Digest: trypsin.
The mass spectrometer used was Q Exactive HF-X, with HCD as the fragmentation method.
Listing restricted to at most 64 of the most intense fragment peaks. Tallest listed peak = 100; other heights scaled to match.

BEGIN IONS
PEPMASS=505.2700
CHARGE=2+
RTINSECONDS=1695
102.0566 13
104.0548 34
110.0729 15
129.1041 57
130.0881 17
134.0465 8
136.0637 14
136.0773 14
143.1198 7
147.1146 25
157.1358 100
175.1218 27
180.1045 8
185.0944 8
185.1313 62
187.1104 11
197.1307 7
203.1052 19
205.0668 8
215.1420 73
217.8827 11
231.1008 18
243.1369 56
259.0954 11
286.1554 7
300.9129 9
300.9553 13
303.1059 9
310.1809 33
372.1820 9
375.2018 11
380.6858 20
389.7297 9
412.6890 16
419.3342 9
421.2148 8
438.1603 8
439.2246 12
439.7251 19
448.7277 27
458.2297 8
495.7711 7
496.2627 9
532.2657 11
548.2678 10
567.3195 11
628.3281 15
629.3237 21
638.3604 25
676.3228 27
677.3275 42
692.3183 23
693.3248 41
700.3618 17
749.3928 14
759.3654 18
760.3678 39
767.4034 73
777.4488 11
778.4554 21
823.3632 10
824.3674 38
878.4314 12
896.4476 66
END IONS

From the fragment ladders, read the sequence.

A neutral mass of 1008.525 Da follows from the precursor at m/z 505.2700 with charge 2+.

Reading from the C-terminal end, the y series starts at water plus a proton (19.018):
y1 147.1146: +128.0968 = K
y2 310.1809: +163.0663 = Y
y3 439.2246: +129.0437 = E
y4 567.3195: +128.0949 = K
y5 638.3604: +71.0409 = A
y6 767.4034: +129.0430 = E
y7 896.4476: +129.0442 = E
From the final y ion to the full peptide (MH+): 113.09 = L/I

b series from the N-terminal end, starting value H+ (1.007):
b2 243.1369: +242.1296 = a gap that may be E + L/I, or K + N (this step gives no order)
b3 372.1820: +129.0451 = E
b ion 700.3618: +328.1798 = unidentified residues
Final b -> MH+ less water: 291.16 = a gap that may be K + Y (this step gives no order)

Result: IEEAKEYK, 1008.513 Da (calculated). The ladders do not distinguish L from I.

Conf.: 0.99
Assigned peaks: y1 at 147.1146, y2 at 310.1809, y3 at 439.2246, y4 at 567.3195, y5 at 638.3604, y6 at 767.4034, y7 at 896.4476, y7^2 at 448.7277, b2 at 243.1369, b3 at 372.1820, b6 at 700.3618, y1-H2O at 129.1041, y1-NH3 at 130.0881, y3-H2O at 421.2148, y6-H2O at 749.3928, y6-H2O^2 at 375.2018, y7-H2O at 878.4314, y7-H2O^2 at 439.7251, a2 at 215.1420, parent-H2O^2 at 496.2627, int EEAK at 458.2297, imm. E at 102.0566, imm. Y at 136.0773